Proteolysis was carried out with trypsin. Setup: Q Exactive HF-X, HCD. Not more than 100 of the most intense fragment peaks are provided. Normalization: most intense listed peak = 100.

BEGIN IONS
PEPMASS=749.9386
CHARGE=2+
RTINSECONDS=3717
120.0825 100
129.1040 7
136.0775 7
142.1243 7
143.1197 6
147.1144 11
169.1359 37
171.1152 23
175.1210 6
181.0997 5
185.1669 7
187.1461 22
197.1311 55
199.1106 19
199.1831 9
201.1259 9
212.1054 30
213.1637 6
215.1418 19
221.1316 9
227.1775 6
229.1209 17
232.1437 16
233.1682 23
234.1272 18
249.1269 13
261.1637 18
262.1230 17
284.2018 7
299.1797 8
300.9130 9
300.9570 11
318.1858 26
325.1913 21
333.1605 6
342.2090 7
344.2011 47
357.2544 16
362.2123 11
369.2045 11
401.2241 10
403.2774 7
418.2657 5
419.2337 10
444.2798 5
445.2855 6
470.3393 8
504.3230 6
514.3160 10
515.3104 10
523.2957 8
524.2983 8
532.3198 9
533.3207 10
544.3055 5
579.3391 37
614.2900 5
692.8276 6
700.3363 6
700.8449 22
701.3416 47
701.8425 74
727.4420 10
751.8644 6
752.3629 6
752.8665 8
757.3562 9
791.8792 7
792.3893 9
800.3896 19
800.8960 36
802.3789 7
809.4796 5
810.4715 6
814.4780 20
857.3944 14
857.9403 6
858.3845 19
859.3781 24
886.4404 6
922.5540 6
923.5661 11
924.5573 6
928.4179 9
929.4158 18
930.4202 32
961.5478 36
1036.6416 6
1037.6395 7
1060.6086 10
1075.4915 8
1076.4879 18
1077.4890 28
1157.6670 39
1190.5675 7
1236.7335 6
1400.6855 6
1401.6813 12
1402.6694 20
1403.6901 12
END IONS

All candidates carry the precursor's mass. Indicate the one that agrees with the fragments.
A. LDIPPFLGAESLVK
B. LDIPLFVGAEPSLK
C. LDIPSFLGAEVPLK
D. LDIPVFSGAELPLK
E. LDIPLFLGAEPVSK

LDIPVFSGAELPLK, choice D. Series b and y, matched ions: 6 for A, 7 for B, 7 for C, 11 for D and 6 for E.

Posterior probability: 99%
Identified fragments:
147.1144	y1
357.2544	y3
470.3393	y4
727.4420	y7
814.4780	y8
961.5478	y9
1060.6086	y10
1157.6670	y11
579.3391	y11++
229.1209	b2
342.2090	b3
129.1040	y1-H2O
201.1259	a2
344.2011	int(PVF)
120.0825	immonium F